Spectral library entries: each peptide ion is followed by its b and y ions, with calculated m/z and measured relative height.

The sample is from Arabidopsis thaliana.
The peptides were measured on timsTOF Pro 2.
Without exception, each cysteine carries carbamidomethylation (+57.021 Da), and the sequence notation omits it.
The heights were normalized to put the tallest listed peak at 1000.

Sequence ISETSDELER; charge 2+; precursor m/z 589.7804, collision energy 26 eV
* 431.214 562 (b4)
* 546.288 356 (y4)
* 661.315 462 (y5)
* 748.347 400 (y6)
* 762.315 481 (b7)
* 849.395 169 (y7)
* 978.437 469 (y8)
* 1065.469 1000 (y9)

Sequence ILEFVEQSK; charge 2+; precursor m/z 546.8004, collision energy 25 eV
* 227.175 833 (b2)
* 356.218 512 (b3)
* 362.203 1000 (y3)
* 491.246 537 (y4)
* 503.286 574 (b4)
* 590.314 228 (y5)
* 737.383 401 (y6)
* 866.425 617 (y7)
* 979.509 525 (y8)

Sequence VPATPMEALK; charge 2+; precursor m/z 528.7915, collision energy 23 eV
* 369.213 286 (b4)
* 597.307 1000 (b6)
* 688.370 597 (y6)
* 789.417 416 (y7)
* 860.455 299 (y8)
* 957.507 941 (y9)